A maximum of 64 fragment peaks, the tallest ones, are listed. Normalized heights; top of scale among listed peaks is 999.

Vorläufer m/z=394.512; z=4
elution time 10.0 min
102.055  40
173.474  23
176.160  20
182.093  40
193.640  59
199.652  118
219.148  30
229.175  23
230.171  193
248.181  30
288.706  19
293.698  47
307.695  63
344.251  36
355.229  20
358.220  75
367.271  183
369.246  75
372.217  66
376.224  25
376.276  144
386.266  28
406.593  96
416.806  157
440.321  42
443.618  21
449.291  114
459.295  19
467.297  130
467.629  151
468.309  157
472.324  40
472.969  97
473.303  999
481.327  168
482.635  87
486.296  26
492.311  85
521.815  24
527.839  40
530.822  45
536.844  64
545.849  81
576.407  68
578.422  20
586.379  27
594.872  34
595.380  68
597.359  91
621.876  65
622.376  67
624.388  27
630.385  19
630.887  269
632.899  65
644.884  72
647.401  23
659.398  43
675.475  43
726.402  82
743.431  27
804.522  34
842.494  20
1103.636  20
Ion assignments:
376.276 → y1 +K(tmt)
367.271 → y2^2+ +K(tmt)
416.806 → y3^2+ +V
481.327 → y4^2+ +E
545.849 → y5^2+ +E
595.380 → y6^2+ +V
193.640 → b1^2+ +(tmt)-R
307.695 → b3^2+ +VE
743.431 → b4 +E
372.217 → b4^2+
842.494 → b5 +V
472.324 → y4-H2O^2+
536.844 → y5-H2O^2+
468.309 → b2-NH3
597.359 → b3-NH3
726.402 → b4-NH3
586.379 → internal EVK(tmt)
102.055 → E immonium
230.171 → intact tag
Interpretation: (tmt)-RVEEVK(tmt)K(tmt) 99%
Mods: a TMT 6/10/11-plex tag on the N-terminus, a TMT 6/10/11-plex tag on K6 and a TMT 6/10/11-plex tag on K7; Elemental formula: C62[13C]12H130N15[15N]3O18; Theoretical neutral mass: 1574.0124 Da; Matched intensity: 33%

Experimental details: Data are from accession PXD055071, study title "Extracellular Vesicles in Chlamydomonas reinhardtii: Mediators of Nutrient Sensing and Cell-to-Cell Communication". The sample was obtained from Chlamydomonas reinhardtii. The sample: material: extracellular vesicles from culture medium. Peptides were produced with trypsin as the protease. Acquisition: HCD on Orbitrap Fusion.